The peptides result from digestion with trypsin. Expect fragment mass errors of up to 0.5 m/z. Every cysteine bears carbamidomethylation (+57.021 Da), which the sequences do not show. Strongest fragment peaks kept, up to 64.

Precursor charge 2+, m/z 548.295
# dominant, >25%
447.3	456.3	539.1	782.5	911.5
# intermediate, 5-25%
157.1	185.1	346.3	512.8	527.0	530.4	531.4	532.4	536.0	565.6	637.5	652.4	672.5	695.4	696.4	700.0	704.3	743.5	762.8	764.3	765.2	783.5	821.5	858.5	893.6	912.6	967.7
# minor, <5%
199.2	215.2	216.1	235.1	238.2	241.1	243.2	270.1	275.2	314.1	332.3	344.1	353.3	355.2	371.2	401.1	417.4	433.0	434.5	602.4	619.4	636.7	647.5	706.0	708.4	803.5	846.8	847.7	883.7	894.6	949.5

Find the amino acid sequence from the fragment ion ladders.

With a charge of 2+, the precursor at m/z 548.295 amounts to 1094.575 Da as a neutral molecule.

y ladder (C-terminus first), start = water + proton (19.018):
y2 275.2: +256.2 = a mass that would fit K/Q + K/Q
y3 346.3: +71.1 = A
y4 532.4: +186.1 = W
y5 695.4: +163.0 = Y
y6 782.5: +87.1 = S
y7 911.5: +129.0 = E
From the final y ion to the whole peptide (MH+): 184.1 = tentatively A + L/I, or P + S, order unknown

The b ladder begins at 1.007 (a proton) and is read from the N-terminus:
b2 185.1: +184.1 = tentatively A + L/I, or P + S, order unknown
b3 314.1: +129.0 = E
b(n) 821.5: +507.4 = a stretch of undetermined residues
b(n) 949.5: +128.0 = K/Q
Gap from the last b ion to MH+ - H2O: 128.1 = K/Q

Together the steps give [gap 184.1]ESYWA(K/Q)(K/Q), with each open stretch written as its mass.

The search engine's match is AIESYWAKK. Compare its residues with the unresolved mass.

184.1: AI, 184.121 by calculation
The whole peptide comes to 1094.576 Da, against 1094.575 measured.

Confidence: 99%
Peak identities: 275.2 (y2); 346.3 (y3); 532.4 (y4); 695.4 (y5); 782.5 (y6); 911.5 (y7); 456.3 (y7++); 512.8 (y8++); 185.1 (b2); 314.1 (b3); 821.5 (b7); 949.5 (b8); 447.3 (y7-H2O++); 803.5 (b7-H2O); 157.1 (a2); 539.1 (parent-H2O++); 696.4 (y5 13C); 783.5 (y6 13C); 912.6 (y7 13C)